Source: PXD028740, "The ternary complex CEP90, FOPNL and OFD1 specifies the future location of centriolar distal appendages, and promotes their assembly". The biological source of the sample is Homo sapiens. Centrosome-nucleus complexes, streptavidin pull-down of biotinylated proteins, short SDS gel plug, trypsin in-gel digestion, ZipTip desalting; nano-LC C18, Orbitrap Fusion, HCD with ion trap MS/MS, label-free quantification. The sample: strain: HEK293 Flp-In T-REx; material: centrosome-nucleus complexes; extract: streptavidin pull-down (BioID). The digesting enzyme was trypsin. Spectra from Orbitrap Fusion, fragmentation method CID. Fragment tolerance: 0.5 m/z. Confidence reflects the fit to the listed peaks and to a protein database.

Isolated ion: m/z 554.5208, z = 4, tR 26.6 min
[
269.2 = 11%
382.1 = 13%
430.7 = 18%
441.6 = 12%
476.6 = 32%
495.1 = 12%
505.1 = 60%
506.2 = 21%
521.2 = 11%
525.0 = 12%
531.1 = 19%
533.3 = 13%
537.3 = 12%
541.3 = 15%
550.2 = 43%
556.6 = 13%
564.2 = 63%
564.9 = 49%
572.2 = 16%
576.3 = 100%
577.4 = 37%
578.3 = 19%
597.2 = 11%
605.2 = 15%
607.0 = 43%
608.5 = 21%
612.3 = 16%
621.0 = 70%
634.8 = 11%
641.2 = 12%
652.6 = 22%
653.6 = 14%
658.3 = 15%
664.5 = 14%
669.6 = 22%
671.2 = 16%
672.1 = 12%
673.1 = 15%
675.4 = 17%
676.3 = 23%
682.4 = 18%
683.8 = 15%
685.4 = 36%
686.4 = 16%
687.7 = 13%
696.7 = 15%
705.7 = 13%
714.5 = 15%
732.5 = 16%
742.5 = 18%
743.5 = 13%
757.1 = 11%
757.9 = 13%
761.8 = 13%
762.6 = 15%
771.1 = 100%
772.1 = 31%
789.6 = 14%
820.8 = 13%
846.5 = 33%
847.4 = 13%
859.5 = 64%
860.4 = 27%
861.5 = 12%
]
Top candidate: GGHSQGHVVPGGGLEGGGVASQDR
Confidence: 0.90
Bond coverage: 9 of 23; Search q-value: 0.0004; Taxon: Homo sapiens; Observed mass: 2214.054 Da; Termini: one end was not made by the enzyme
Identified fragments: y4 505.1, y5 576.3, y6 675.4, y7 732.5, y8 789.6, y9 846.5, b9 859.5, b13²⁺ 564.2, b14²⁺ 621.0, b15²⁺ 685.4, b16³⁺ 476.6, b18²⁺ 771.1, b17²⁺ or b8-H2O 742.5, precursor-H2O⁴⁺ 550.2, y5 iso1 577.4, y9 iso1 847.4, b9 iso1 860.4